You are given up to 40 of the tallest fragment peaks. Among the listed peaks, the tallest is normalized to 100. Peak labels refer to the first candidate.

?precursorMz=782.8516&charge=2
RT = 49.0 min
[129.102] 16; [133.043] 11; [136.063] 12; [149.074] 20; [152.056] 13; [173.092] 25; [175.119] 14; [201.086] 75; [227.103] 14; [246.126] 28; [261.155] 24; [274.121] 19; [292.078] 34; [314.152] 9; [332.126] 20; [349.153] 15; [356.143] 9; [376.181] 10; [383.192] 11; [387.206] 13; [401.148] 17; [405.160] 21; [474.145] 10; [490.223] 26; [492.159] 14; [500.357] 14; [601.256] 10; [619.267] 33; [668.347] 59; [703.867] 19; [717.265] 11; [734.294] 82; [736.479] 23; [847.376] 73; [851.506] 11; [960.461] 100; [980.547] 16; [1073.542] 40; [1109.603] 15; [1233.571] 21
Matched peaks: y1-18 = 129.102, Imm-C(cam) = 133.043, a2 = 173.092, b2 = 201.086, internal-C[Carbamidomethyl]I-28 = 246.126, y2 = 261.155, internal-C[Carbamidomethyl]I = 274.121, internal-MC[Carbamidomethyl] = 292.078, b3 = 332.126, y3 = 376.181, internal-C[Carbamidomethyl]IL = 387.206, internal-MC[Carbamidomethyl]I = 405.160, b4-18 = 474.145, y4 = 490.223, b4 = 492.159, y5-18 = 601.256, y5 = 619.267, y6-17 = 717.265, y6 = 734.294, y7 = 847.376, y8 = 960.461, y9 = 1073.542, y10 = 1233.571
Top candidate: AEMC[Carbamidomethyl]ILIDENDNK
P(correct): 99%
Runners-up: none
Modified residues: carbamidomethylation on C4 | Elemental formula: C63H105N17O25S2 | Theoretical neutral mass: 1563.6909 Da | Precursor mass error: -1.4 ppm | Explained intensity: 71% | Backbone bonds with an ion: 10 of 12 | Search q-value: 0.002 | From protein: Isopentenyl-diphosphate Delta-isomerase 1 (IDI1, Q13907) | Species: Homo sapiens | Observed mass: 1563.689 Da | Termini: one end was not made by the enzyme | Order not shown by the fragments: A1-E2, N12-K13

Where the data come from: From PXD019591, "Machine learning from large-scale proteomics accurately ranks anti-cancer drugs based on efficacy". Organism of origin: Homo sapiens. The peptides result from digestion with trypsin. Note that the instrument was Q Exactive Plus.